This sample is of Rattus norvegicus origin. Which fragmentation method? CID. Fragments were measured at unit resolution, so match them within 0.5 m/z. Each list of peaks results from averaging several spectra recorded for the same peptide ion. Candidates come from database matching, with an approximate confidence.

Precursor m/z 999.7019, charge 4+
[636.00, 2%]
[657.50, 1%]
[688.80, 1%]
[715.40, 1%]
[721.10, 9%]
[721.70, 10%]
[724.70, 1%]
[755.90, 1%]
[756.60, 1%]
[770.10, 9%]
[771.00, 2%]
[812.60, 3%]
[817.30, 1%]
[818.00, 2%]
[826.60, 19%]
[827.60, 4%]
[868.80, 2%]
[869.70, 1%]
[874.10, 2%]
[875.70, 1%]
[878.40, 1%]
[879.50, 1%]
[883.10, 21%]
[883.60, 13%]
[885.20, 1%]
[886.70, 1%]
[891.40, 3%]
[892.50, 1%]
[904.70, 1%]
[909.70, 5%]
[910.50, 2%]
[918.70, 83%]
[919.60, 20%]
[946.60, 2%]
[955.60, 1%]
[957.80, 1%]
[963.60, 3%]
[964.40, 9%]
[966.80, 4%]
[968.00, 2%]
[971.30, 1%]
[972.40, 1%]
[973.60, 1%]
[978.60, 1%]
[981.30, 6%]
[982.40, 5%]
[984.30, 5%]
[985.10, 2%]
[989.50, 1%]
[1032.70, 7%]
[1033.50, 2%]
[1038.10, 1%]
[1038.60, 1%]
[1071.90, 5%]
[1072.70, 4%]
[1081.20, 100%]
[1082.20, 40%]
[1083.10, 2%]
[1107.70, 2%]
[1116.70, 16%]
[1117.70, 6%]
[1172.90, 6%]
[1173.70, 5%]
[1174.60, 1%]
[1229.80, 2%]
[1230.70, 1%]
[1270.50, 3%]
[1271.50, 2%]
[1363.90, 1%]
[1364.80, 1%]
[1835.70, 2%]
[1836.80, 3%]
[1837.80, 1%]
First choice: SGYEFADDRHTC[Carbamidomethyl]VLIAPPPNPC[Carbamidomethyl]LDGSHTC[Carbamidomethyl]APEGQAR, very likely
Modified residues: carbamidomethylation on C12, carbamidomethylation on C22 and carbamidomethylation on C29; Monoisotopic mass: 3994.7785 Da; Matched intensity: 58%; Backbone bonds with an ion: 7 of 35; Protein match: Nidogen-2 (Nid2, B5DFC9); Protein's organism: Rattus norvegicus; Residues the ladder does not order: S1-V13, P19-D24, G25-R36
Peaks accounted for:
1270.50 y12
984.30 y18^2
1032.70 y19^2
1081.20 y20^2
721.10 y20^3
1116.70 y21^2
1172.90 y22^2
1229.80 y23^2
826.60 b14^2
883.10 b15^2
918.70 b16^2
770.10 b13^2 or b7
1271.50 y12 isotope